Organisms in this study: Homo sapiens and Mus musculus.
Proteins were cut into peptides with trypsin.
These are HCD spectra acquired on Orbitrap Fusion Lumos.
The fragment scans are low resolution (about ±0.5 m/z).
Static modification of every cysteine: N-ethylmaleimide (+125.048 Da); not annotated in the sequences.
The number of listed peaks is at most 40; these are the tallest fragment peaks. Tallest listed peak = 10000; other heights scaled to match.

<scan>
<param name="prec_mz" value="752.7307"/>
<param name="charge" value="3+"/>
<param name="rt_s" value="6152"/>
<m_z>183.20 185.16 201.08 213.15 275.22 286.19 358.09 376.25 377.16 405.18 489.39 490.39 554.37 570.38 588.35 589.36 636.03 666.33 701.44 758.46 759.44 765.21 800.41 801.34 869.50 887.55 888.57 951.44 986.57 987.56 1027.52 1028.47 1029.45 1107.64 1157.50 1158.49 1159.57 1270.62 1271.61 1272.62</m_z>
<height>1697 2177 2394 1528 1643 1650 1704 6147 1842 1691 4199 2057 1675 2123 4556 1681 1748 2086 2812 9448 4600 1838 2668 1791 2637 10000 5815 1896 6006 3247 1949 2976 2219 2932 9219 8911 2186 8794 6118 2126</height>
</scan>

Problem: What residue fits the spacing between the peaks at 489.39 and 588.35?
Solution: The step is 98.96; valine (V) has residue mass 99.07 and matches it.

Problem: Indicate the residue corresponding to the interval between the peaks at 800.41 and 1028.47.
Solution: That is a gap of 228.06, so it matches cysteine (C) with N-ethylmaleimide (residue mass 228.06).

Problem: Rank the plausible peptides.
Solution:
1. KLGGTIDDCELVEGLVLTQK: secure

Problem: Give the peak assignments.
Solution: y2+ +QK (275.22); y3+ +T (376.25); y4+ +L (489.39); y5+ +V (588.35); y6+ +L (701.44); y7+ +G (758.46); y8+ +E (887.55); y9+ +V (986.57); y16++ (951.44); b8+ (800.41); b9+ +C (1028.47); b10+ +E (1157.50); b11+ +L (1270.62); b11++ (636.03); y8-H2O+ (869.50); y3+ isotope (377.16); y5+ isotope (589.36); y7+ isotope (759.44); b8+ isotope (801.34); y8+ isotope (888.57); y9+ isotope (987.56); b9+ isotope (1029.45); b11+ isotope (1271.61)

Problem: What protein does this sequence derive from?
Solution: T-complex protein 1 subunit delta (CCT4, P50991, Homo sapiens), residues 213 to 232 (other genes whose proteins hold it: 1).

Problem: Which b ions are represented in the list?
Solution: b8, b9, b10 and b11.